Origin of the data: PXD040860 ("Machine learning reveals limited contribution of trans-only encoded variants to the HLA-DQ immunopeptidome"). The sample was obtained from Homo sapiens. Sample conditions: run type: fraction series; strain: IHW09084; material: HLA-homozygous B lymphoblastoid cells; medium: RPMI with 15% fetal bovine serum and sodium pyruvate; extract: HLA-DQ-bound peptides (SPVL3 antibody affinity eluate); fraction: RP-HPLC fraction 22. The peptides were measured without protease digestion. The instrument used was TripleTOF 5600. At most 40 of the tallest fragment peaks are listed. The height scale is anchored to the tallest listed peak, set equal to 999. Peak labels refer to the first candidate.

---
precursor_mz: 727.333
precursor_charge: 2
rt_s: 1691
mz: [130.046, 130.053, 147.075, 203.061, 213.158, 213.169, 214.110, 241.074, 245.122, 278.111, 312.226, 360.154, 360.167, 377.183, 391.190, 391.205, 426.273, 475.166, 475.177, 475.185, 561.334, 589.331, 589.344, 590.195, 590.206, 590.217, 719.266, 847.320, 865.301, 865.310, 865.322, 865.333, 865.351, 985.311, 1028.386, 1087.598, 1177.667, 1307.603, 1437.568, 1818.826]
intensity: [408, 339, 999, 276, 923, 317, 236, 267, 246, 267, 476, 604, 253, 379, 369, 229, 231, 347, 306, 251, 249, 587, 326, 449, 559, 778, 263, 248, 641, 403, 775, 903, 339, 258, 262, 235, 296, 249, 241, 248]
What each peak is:
| m/z | ion |
|---|---|
| 147.075 | y1 |
| 213.158 | b2 |
| 865.322 | y7 |
| 360.154 | int(PFD) |
| 589.331 | b5 |
| 590.206 | int(PFDDD) |
| 312.226 | b3 |
| 377.183 | int(VNY) |
| 1028.386 | y8 |
| 475.185 | int(PFDD) |
| 561.334 | a5 |
| 1307.603 | b11 |
| 847.320 | y7-H2O |
| 426.273 | b4 |
Peptide candidates: {"LVVNYPFDDDEQ": "90%"}
Mods: none
Bond coverage: 5 of 11
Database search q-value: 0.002
Protein's organism: Homo sapiens
Order not shown by the fragments: L1-V2, P6-E11